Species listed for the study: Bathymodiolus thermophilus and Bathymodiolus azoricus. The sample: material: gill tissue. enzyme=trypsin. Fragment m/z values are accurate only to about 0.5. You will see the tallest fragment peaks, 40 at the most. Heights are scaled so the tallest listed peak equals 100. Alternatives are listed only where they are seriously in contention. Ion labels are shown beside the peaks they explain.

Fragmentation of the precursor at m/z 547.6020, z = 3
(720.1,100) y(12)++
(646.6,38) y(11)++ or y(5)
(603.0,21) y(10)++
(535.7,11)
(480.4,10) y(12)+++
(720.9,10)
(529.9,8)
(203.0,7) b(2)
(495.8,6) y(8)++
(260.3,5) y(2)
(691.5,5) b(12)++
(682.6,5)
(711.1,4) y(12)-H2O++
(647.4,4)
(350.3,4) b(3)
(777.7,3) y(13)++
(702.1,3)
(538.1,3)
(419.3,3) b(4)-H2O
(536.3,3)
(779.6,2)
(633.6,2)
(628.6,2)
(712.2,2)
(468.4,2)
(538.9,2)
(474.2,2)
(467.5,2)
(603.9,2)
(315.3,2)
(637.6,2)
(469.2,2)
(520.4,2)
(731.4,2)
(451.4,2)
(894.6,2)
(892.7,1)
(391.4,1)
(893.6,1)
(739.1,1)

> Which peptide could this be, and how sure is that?
SDFSTIGTWRDDIK
Confidence in the match: 0.99

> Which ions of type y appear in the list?
y2, y8, y10, y12 and y13.